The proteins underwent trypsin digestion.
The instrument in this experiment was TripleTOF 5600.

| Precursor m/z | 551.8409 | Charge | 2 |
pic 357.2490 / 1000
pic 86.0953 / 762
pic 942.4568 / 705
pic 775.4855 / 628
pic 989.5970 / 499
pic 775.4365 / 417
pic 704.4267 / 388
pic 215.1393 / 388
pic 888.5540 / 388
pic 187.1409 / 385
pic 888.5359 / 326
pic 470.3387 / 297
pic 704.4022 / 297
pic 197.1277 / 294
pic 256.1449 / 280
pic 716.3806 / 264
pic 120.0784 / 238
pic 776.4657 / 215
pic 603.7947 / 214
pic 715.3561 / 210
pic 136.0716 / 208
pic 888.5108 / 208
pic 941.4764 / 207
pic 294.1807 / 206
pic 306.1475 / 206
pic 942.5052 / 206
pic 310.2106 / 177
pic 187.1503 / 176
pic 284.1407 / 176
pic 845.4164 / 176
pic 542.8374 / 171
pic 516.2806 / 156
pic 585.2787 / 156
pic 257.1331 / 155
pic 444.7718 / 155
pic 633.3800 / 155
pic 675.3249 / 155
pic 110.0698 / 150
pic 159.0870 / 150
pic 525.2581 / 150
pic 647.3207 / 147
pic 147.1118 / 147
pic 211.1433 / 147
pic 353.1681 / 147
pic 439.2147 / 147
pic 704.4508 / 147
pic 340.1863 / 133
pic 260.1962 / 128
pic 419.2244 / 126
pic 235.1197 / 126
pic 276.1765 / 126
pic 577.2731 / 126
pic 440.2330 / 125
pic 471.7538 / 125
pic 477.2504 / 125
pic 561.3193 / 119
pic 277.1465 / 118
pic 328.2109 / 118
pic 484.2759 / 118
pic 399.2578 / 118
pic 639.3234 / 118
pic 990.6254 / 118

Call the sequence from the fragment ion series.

From precursor m/z 551.8409 and charge 2+, the neutral mass comes to 1101.667 Da.

Start at 19.018 (water plus a proton) and follow the y series from the C-terminus:
y1 147.1118: +128.0940 = K
y2 260.1962: +113.0844 = L/I
y3 357.2490: +97.0528 = P
y4 470.3387: +113.0897 = L/I
y6 704.4267: +234.0880 = possibly A + Y, or F + S
y8 888.5540: +184.1273 = possibly A + L/I
y9 989.5970: +101.0430 = T
Taking the last y ion from MH+ leaves 113.08 = L/I

The b ions, taken from the N-terminus, build up from a proton (1.007):
b2 215.1393: +214.1320 = possibly L/I + T
b4 399.2578: +184.1185 = possibly A + L/I

These singly charged ions give only part of the sequence: LT[184.1185][234.0880]LPLK. L is written for L/I.

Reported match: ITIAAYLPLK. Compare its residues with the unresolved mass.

- IA: calculated 184.121, observed 184.1185
- AY: calculated 234.100, observed 234.0880
Total: 1101.680 Da calculated, 1101.667 Da from the precursor.

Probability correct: 99%
What each peak is:
m/z 147.1118: y1
m/z 260.1962: y2
m/z 357.2490: y3
m/z 470.3387: y4
m/z 704.4267: y6
m/z 775.4855: y7
m/z 888.5540: y8
m/z 989.5970: y9
m/z 215.1393: b2
m/z 399.2578: b4
m/z 197.1277: b2-H2O
m/z 310.2106: b3-H2O
m/z 187.1409: a2
m/z 542.8374: precursor-H2O++
m/z 86.0953: immonium L/I